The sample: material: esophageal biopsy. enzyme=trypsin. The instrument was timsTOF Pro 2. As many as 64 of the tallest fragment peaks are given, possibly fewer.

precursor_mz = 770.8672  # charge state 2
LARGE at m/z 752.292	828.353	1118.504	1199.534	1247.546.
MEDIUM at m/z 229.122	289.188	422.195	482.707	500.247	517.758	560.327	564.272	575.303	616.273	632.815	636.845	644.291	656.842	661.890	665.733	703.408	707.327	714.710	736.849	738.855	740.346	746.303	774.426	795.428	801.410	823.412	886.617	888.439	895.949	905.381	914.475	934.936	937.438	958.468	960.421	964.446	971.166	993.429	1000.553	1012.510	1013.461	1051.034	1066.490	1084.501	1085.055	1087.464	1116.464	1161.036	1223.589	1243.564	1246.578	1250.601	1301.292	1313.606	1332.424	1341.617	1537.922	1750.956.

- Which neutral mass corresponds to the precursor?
  1539.720 Da, which is the difference m/z − 1.00728 multiplied by 2.

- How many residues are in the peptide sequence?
  Residue count: 12.

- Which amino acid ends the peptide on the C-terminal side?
  Tyrosine (Y)

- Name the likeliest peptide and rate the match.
  DLIDFDDRQQIY, probability 99%

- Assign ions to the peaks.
  b2 = 229.122 | y7 = 937.438 | y8-H2O = 1066.490 | y8 = 1084.501 | b9 = 1118.504 | y9 = 1199.534 | b10 = 1246.578 | b11-H2O = 1341.617

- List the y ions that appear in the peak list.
  y7, y8 and y9.

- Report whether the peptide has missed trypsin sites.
  Total missed: 1 (after R8).

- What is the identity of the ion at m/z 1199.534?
  m/z: 1199.534 | Ion: y9 | Description: the last 9 residues (DFDDRQQIY), charge 1+

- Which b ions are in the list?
  b2, b9 and b10.